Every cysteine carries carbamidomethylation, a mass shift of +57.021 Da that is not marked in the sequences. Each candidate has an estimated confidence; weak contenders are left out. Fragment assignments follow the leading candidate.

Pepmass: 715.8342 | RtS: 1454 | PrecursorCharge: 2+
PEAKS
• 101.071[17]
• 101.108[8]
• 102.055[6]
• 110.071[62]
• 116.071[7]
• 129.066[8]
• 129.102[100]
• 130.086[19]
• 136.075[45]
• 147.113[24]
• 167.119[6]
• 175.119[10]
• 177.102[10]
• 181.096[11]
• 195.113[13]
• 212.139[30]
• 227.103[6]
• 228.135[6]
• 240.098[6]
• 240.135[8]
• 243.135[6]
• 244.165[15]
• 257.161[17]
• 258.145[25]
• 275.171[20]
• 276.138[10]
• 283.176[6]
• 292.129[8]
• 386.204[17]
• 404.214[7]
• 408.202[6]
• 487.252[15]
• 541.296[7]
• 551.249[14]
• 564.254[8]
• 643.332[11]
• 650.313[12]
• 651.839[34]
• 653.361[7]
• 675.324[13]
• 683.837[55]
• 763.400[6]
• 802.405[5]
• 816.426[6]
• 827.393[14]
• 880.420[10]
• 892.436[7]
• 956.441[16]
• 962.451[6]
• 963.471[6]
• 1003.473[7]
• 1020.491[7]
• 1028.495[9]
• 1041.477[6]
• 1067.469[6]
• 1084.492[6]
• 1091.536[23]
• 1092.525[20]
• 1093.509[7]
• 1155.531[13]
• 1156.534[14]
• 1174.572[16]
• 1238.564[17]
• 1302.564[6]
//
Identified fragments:
imm(Q)	101.071
a1+	101.108
imm(E)	102.055
y1-H2O+	129.102
y1-NH3+	130.086
imm(Y)	136.075
y1+	147.113
b2-CH4SO+	212.139
y2-H2O+	257.161
y2-NH3+	258.145
y2+	275.171
b2+	276.138
b3-CH4SO+	283.176
y3-H2O+	386.204
y3+	404.214
y4-CH4SO+	487.252
y4+	551.249
y5-CH4SO+	650.313
b6-CH4SO+	653.361
p-CH4SO++	683.837
y6-CH4SO+	763.400
b7-CH4SO+	816.426
y6+	827.393
b7+	880.420
y7-CH4SO+	892.436
y7+	956.441
y8-CH4SO+	1020.491
y8-NH3+	1067.469
y8+	1084.492
y9-CH4SO+	1091.536
y9+	1155.531
y9+ M+1	1156.534
y10-CH4SO+	1238.564
y10+	1302.564
Match: KM[Oxidation]AQELYM[Oxidation]EQK
Confidence: 99%
Formula: C60H99N15O21S2 | Calculated monoisotopic mass: 1429.6581 Da | Precursor error: -3.0 ppm | Explained intensity: 64% | Bond coverage: 9 of 10 | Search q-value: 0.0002 | Protein: Eukaryotic translation initiation factor 3 subunit B (EIF3B, P55884) | Protein positions: 762-772 | Order not fixed by the main ion series: L6-Y7

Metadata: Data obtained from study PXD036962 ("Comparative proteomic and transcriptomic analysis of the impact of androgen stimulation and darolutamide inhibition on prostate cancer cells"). Origin (species): Homo sapiens. Enzyme: trypsin. These are HCD spectra acquired on Q Exactive Plus.